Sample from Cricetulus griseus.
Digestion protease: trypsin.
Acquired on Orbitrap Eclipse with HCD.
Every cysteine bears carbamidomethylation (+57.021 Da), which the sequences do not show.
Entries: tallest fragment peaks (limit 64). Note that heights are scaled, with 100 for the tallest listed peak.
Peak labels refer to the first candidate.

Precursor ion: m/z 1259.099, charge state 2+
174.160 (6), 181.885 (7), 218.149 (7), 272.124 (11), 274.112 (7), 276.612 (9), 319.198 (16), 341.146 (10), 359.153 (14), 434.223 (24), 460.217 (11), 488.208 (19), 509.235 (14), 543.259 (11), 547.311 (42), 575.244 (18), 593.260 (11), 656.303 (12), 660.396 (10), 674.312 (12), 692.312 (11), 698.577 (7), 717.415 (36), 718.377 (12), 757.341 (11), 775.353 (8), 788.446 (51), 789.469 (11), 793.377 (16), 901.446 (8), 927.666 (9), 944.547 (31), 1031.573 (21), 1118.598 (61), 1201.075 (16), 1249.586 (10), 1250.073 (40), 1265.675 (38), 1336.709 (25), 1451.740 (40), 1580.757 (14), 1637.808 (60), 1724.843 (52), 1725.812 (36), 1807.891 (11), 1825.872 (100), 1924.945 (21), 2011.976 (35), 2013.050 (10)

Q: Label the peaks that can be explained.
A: 218.149: y2 | 319.198: y3 | 434.223: y4 | 547.311: y5 | 660.396: y6 | 717.415: y7 | 788.446: y8 | 944.547: y10 | 1031.573: y11 | 1118.598: y12 | 1265.675: y13 | 1336.709: y14 | 1451.740: y15 | 1580.757: y16 | 1637.808: y17 | 1724.843: y18 | 1825.872: y19 | 1924.945: y20 | 2011.976: y21 | 272.124: b3 | 359.153: b4 | 593.260: b6 | 692.312: b7 | 793.377: b8 | 1807.891: y19-18 | 341.146: b4-18 | 488.208: b5-18 | 575.244: b6-18 | 674.312: b7-18 | 775.353: b8-18

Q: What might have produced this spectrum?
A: DVGSFSVTSGEDAFSSGVAGIIDTAK (0.99)

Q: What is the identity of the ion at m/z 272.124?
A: m/z 272.124, ion b3, the first 3 residues (DVG), charge 1+.

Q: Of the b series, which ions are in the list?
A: b3, b4, b6, b7 and b8.

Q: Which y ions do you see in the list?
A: y2, y3, y4, y5, y6, y7, y8, y10, y11, y12, y13, y14, y15, y16, y17, y18, y19, y20 and y21.

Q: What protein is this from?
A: Perilipin-4 (H671_5g15167, A0A061I1Y4), residues 1042 to 1067; number of other genes with the same peptide: 1.